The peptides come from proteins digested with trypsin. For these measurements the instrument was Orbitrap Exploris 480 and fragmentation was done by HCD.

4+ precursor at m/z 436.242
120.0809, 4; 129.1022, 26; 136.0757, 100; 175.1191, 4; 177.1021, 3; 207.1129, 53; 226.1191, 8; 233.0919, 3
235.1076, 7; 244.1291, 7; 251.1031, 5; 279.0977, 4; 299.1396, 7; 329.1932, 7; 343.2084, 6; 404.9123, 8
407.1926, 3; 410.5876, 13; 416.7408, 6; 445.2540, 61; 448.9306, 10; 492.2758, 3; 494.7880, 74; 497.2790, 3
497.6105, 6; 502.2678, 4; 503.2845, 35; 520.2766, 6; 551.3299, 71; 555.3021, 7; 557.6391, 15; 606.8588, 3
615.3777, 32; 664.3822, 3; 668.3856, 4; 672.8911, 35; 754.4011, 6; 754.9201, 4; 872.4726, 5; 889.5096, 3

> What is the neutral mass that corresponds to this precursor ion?
By the relation M = (m/z − 1.00728) × 4, M is 1740.939 Da.

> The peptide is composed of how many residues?
15 residues.

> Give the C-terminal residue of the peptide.
Arginine (R).

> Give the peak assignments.
175.1191 (y1 +R); 329.1932 (y3 +PG); 343.2084 (y6^2+ +LSR); 416.7408 (y7^2+ +F); 445.2540 (y8^2+ +G); 494.7880 (y9^2+ +V); 551.3299 (y10^2+ +L); 615.3777 (y11^2+ +K); 410.5876 (y11^3+); 672.8911 (y12^2+ +D); 448.9306 (y12^3+); 503.2845 (y13^3+ +Y); 557.6391 (y14^3+ +Y); 235.1076 (b2 +AY); 555.3021 (y5-NH3); 668.3856 (y6-NH3); 872.4726 (y8-NH3); 606.8588 (y11-NH3^2+); 664.3822 (y12-NH3^2+); 207.1129 (a2); 244.1291 (internal DK); 251.1031 (internal YD-CO); 279.0977 (internal YD); 407.1926 (internal YDK); 520.2766 (internal YDKL); 120.0809 (imm. F); 136.0757 (imm. Y)

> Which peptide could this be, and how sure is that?
AYYDKLVGFLSRPGR [0.99]

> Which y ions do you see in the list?
y1, y3, y6, y7, y8, y9, y10, y11, y12, y13 and y14.

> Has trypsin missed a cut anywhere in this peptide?
Missed after K5; count 1.